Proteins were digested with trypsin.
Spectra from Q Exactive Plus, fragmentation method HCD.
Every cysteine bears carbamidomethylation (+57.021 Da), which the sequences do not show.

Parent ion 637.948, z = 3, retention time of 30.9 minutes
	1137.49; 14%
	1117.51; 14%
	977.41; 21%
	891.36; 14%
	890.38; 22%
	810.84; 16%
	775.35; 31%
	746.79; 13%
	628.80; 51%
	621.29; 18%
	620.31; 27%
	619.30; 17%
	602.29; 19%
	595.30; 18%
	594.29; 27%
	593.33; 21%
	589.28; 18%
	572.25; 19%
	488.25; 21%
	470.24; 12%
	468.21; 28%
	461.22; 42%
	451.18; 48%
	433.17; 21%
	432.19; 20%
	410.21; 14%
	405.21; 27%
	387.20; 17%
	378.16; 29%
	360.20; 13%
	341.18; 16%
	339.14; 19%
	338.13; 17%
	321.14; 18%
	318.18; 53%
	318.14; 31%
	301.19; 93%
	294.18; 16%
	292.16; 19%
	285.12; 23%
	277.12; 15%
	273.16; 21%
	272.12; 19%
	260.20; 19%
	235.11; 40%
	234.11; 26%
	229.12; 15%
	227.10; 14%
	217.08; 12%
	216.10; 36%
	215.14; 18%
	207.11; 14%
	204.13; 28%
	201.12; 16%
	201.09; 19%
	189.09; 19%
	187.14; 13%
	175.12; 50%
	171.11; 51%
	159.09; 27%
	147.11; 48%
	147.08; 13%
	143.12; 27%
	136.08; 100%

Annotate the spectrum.
y(1): 147.11
y(2): 204.13
y(3): 301.19
y(4): 461.22
y(5): 589.28
y(6): 775.35
y(7): 890.38
y(8): 977.41
y(12)^2: 746.79
y(13)^2: 810.84
b(2): 292.16
b(9): 1137.49
y(5)-NH3: 572.25
Y immonium: 136.08
W immonium: 159.09

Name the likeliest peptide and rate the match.
YKKPECQ(deam)SDWQCPGK (highly likely)

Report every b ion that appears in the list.
b2 and b9.

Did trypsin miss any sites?
Yes, 1: after K2.

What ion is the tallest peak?
Peak at m/z 136.08, assigned Y immonium: the immonium ion of tyrosine.